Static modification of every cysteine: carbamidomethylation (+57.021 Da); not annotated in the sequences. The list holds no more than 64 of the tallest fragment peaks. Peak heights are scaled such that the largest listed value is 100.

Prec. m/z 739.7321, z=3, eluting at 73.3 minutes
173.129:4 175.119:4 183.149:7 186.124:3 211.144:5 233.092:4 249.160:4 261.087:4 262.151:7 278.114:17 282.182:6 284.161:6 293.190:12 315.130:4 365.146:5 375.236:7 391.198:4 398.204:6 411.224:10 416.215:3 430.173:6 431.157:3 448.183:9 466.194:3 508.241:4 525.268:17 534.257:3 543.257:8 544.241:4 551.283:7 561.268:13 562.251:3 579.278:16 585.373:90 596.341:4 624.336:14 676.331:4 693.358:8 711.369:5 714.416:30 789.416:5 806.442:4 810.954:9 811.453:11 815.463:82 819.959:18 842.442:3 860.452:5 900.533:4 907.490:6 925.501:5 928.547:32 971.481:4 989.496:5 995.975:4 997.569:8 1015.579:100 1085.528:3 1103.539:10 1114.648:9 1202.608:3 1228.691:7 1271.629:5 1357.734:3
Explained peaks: y(1) +R = 175.12 | y(2) +S = 262.15 | y(3) +L = 375.24 | y(5) +PI = 585.37 | y(5)(2+) = 293.19 | y(6) +E = 714.42 | y(7) +T = 815.46 | y(8) +L = 928.55 | y(9) +S = 1015.58 | y(10) +V = 1114.65 | y(11) +N = 1228.69 | y(12) +Q[+0.9840] = 1357.73 | y(15)(2+) +PLA = 819.96 | b(2) +YN = 278.11 | b(3) +S = 365.15 | b(4) +T = 466.19 | b(5) +L = 579.28 | b(6) +P = 676.33 | b(7) +L = 789.42 | b(8) +A = 860.45 | b(9) +Q[+0.9840] = 989.50 | b(10) +N = 1103.54 | b(11) +V = 1202.61 | y(9)-H2O = 997.57 | y(15)-H2O(2+) = 810.95 | y(15)-NH3(2+) = 811.45 | b(2)-NH3 = 261.09 | b(4)-H2O = 448.18 | b(5)-H2O = 561.27 | b(5)-NH3 = 562.25 | b(8)-H2O = 842.44 | b(9)-H2O = 971.48 | b(10)-H2O = 1085.53 | b(12)-H2O = 1271.63 | a(5) = 551.28 | int. LP-CO = 183.15 | int. LP = 211.14 | int. PLA = 282.18 | int. AQ[+0.9840]N = 315.13 | int. PLAQ[+0.9840] = 411.22 | int. NSTL = 416.22 | int. PLAQ[+0.9840]N = 525.27 | int. PLAQ[+0.9840]NV = 624.34
First choice: YNSTLPLAQ[+0.9840]NVSLTEPILSR (98%)
Modified residues: deamidation on Q9
Formula: C98H161N25O33
Mass error: +2.5 ppm
Measured neutral mass: 2216.174 Da

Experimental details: Taxonomy: Saccharomyces cerevisiae. Recorded for this sample: run type: fraction series; material: purified MCM2-7 double hexamer-Sld3/Sld7 protein complex; treatment: BS3 crosslinking; dose: 5 mM BS3; extract: tryptic peptides, size exclusion enriched crosslinked peptides; fraction: SEC fraction 8. enzyme=trypsin. Acquired on Orbitrap Fusion Lumos.